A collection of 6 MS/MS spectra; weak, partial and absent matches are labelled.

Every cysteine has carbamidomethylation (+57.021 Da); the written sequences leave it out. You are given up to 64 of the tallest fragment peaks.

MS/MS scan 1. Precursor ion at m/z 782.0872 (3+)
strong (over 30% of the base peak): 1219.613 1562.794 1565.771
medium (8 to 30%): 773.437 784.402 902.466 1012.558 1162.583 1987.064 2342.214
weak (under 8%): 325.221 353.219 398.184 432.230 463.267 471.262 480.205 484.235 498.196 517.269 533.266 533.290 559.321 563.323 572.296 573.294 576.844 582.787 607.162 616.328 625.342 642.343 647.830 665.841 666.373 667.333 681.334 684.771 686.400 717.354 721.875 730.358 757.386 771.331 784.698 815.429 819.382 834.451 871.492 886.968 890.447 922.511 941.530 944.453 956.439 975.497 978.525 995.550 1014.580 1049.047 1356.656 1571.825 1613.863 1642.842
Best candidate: VISTTK[Lactyl]APAAIGPYSQAVQVDR
Estimated probability: 80%
Runners-up: something unlisted - 20%
Peaks accounted for: b9++ 471.262 | y4 517.269 | y9++ 533.266 | b11++ 563.323 | y5 616.328 | b7 773.437 | y7 815.429 | y8 902.466 | b9 941.530 | b19++ 978.525 | b10-NH3 995.550 | b10 1012.558 | y10 1162.583 | y11 1219.613 | y15 1571.825 | y16 1642.842

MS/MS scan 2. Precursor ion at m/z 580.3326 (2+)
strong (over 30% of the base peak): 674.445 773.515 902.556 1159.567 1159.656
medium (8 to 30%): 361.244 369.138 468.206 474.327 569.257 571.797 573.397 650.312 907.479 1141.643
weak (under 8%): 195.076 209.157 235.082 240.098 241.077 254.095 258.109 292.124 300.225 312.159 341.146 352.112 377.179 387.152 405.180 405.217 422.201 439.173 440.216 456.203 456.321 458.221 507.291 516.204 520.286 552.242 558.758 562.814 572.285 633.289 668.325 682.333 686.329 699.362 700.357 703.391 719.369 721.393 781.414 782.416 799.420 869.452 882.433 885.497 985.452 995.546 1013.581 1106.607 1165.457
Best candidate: EQEVTVLK[hydroxyisobutyryl]K
Estimated probability: 90%
Elemental formula: C51H90N12O18; Calculated monoisotopic mass: 1158.6496 Da; Precursor mass error: +0.9 ppm; Share of listed intensity explained: 56%; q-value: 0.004
Peaks accounted for: b2-H2O 240.098 | b2 258.109 | y2 361.244 | b3-H2O 369.138 | b3 387.152 | y3-H2O 456.321 | int(QEVT) 458.221 | b4-H2O 468.206 | y3 474.327 | b5-H2O 569.257 | y4 573.397 | b6-H2O 668.325 | y5 674.445 | b6 686.329 | y6 773.515 | b7-H2O 781.414 | b7 799.420 | y7 902.556 | b8-H2O 995.546 | y8-NH3 1013.581 | p 1159.656

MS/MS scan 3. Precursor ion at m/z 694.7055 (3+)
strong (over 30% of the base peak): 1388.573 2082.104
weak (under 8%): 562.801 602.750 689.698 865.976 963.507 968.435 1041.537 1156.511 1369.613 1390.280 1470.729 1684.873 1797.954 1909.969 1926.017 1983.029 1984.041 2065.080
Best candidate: VGQIK[hydroxyisobutyryl]EYHTLHQAVSSAK
Estimated probability: 35%
Runners-up: something unlisted - 65%
Peaks accounted for: y16++ 963.507 | b8 1041.537 | y13 1470.729 | y14 1684.873 | y15 1797.954 | y16 1926.017 | y17 1983.029 | y17 isotope 1984.041 | p 2082.104

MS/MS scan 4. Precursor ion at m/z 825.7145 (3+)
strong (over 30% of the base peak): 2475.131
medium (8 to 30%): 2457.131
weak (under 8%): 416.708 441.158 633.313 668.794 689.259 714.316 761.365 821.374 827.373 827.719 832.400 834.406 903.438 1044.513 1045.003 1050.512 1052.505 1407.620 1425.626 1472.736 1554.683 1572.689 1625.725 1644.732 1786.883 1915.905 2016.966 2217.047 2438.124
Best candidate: EEEATEWQHK[hydroxyisobutyryl]AFAAQEDLEK
Estimated probability: 90%
Elemental formula: C108H159N27O40; Calculated monoisotopic mass: 2474.1238 Da; Precursor mass error: -0.8 ppm; Share of listed intensity explained: 83%; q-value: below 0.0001
Peaks accounted for: y7++ 416.708 | b4-H2O 441.158 | y5 633.313 | b10-H2O++ 668.794 | b6 689.259 | y6 761.365 | y7 832.400 | y8 903.438 | y17++ 1044.513 | y9 1050.512 | b11-H2O 1407.620 | b11 1425.626 | y12 1472.736 | b12-H2O 1554.683 | b12 1572.689 | b13-H2O 1625.725 | y14 1786.883 | y15 1915.905 | y16 2016.966 | y18 2217.047 | p 2475.131

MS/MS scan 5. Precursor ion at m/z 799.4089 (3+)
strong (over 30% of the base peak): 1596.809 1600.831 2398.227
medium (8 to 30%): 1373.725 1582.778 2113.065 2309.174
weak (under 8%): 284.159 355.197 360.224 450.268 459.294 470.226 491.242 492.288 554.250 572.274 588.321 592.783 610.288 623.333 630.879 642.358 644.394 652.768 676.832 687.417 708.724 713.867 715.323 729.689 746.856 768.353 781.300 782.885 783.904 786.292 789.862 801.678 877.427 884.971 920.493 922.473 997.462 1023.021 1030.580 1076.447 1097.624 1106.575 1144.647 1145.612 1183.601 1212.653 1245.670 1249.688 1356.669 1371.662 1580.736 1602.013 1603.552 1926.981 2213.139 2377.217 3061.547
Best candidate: SPVADSAGWVDVDKETLQHK[hydroxyisobutyryl]K
Estimated probability: 25%
Runners-up: SPVADSAGWVDVDK[hydroxyisobutyryl]ETLQHKK - 10%; something unlisted - 65%
The doubt is over which residue is modified.
Peaks accounted for for the first candidate: b3 284.159 | b4 355.197 | b5 470.226 | b7-H2O 610.288 | y11++ 713.867 | b17-NH3++ 877.427 | y14++ 884.971 | y15++ 920.493 | y8 1097.624 | y19++ 1106.575 | y9 1212.653 | y16 1926.981 | y18 2113.065 | y20 2309.174

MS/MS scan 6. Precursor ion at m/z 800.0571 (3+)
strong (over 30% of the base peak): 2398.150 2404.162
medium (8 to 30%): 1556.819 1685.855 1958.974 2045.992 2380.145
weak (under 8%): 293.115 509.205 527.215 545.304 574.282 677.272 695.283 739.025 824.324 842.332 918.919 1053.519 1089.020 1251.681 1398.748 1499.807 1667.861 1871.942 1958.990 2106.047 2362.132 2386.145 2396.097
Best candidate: EYFSWEGTFQHVGK[hydroxyisobutyryl]AVNQGK
Estimated probability: 35%
Runners-up: something unlisted - 65%
Peaks accounted for: b2 293.115 | b4-H2O 509.205 | b4 527.215 | y5 545.304 | b5-H2O 695.283 | b6-H2O 824.324 | b6 842.332 | b15-NH3++ 918.919 | y18++ 1053.519 | b18-H2O++ 1089.020 | y11 1251.681 | y12 1398.748 | y13 1499.807 | y14 1556.819 | y15-H2O 1667.861 | y15 1685.855 | y16 1871.942 | y17 1958.974 | y18 2106.047 | p 2398.150

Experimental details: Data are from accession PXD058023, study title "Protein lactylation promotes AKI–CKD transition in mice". The sample analysed here came from Mus musculus. Digestion protease: trypsin. Instrument = timsTOF Pro. These are deconvoluted peaks, so an ion of higher charge, the precursor included, can appear at its 1+ m/z.